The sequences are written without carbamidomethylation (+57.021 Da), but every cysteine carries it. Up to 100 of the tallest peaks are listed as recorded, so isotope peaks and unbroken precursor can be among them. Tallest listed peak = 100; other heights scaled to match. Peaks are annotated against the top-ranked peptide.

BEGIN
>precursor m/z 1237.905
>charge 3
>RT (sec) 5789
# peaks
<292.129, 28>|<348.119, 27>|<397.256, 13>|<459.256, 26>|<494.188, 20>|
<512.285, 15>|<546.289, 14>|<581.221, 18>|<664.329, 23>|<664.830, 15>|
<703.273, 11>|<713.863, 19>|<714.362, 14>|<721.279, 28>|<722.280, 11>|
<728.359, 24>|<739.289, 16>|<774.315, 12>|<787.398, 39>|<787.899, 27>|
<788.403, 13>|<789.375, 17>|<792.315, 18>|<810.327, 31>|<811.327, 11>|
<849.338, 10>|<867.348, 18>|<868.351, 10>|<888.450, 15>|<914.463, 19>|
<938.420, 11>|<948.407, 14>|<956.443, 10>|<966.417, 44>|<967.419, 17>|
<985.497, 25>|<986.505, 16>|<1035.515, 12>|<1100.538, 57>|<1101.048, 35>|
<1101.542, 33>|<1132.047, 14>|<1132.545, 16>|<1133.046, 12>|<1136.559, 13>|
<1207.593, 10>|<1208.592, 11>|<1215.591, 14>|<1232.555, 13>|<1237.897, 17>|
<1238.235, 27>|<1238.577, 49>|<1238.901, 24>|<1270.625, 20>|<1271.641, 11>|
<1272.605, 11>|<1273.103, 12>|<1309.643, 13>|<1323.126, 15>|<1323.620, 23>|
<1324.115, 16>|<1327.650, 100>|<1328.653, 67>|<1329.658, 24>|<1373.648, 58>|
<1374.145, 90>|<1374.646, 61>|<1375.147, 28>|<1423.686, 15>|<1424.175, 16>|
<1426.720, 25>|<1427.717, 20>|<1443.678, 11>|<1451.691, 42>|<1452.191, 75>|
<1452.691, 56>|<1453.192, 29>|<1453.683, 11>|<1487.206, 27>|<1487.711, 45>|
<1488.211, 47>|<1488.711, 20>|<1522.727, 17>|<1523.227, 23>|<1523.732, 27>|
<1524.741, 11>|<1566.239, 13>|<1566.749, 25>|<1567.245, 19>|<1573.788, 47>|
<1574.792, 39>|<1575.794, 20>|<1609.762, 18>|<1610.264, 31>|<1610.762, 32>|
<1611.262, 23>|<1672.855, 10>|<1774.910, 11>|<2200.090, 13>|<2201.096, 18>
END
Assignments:
  292.129 YQ internal
  348.119 b3-H2O
  397.256 y3
  494.188 b4
  512.285 y4
  581.221 b5
  664.329 y13 2+
  664.830 y13 2+ isotope
  713.863 y14 2+
  714.362 y14 2+ isotope
  721.279 b7-H2O
  722.280 b7-H2O isotope
  728.359 y6
  739.289 b7
  787.398 y15 2+
  787.899 y15 2+ isotope
  788.403 y15 2+ 2nd isotope
  792.315 b8-H2O
  810.327 b8
  811.327 b8 isotope
  849.338 b9-H2O
  867.348 b9
  868.351 b9 isotope
  914.463 y8
  938.420 a10
  948.407 b10-H2O
  966.417 b10
  967.419 b10 isotope
  985.497 y9
  986.505 y9 isotope
  1237.897 parent 3+
  1238.235 parent 3+ isotope
  1238.577 parent 3+ 2nd isotope
  1270.625 y12
  1272.605 y24 2+
  1273.103 y24 2+ isotope
  1309.643 y13-H2O
  1323.126 y25 2+
  1323.620 y25 2+ isotope
  1324.115 y25 2+ 2nd isotope
  1327.650 y13
  1328.653 y13 isotope
  1329.658 y13 2nd isotope
  1373.648 y26 2+
  1374.145 y26 2+ isotope
  1374.646 y26 2+ 2nd isotope
  1375.147 y26 2+ 3rd isotope
  1426.720 y14
  1427.717 y14 isotope
  1451.691 y28 2+
  1452.191 y28 2+ isotope
  1452.691 y28 2+ 2nd isotope
  1453.192 y28 2+ 3rd isotope
  1487.206 y29 2+
  1487.711 y29 2+ isotope
  1488.211 y29 2+ 2nd isotope
  1488.711 y29 2+ 3rd isotope
  1522.727 y30 2+
  1523.227 y30 2+ isotope
  1523.732 y30 2+ 2nd isotope
  1566.239 y31 2+
  1566.749 y31 2+ isotope
  1567.245 y31 2+ 2nd isotope
  1573.788 y15
  1574.792 y15 isotope
  1575.794 y15 2nd isotope
  1609.762 y32 2+
  1610.264 y32 2+ isotope
  1610.762 y32 2+ 2nd isotope
  1611.262 y32 2+ 3rd isotope
  1672.855 y16
  2200.090 y21
  2201.096 y21 isotope
Matches:
#1 DSYQSSAAGVTTDNDPNNTTVFVGGLDASVTDDHLK: 99%
Mods: none
Molecular formula: C155H239N43O63
Theoretical neutral mass: 3710.6820 Da
Matched intensity: 81%
Cleavages seen: 20 of 35
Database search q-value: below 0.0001
Measured neutral mass: 3710.693 Da
Order taken from the database: D1-Q4, D13-D15, P16-T20, G25-D27, S29-V30, T31-D32, H34-K36

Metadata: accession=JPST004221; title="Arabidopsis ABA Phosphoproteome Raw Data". organism=Arabidopsis thaliana. The sample: strain: Col-0; genotype: wild type; material: shoot; treatment: abscisic acid (ABA); dose: 50 µM; time: 90 min; extract: phosphopeptide enrichment (HAMMOC). Proteins were cut into peptides with trypsin. Run on Q Exactive, fragmented with HCD.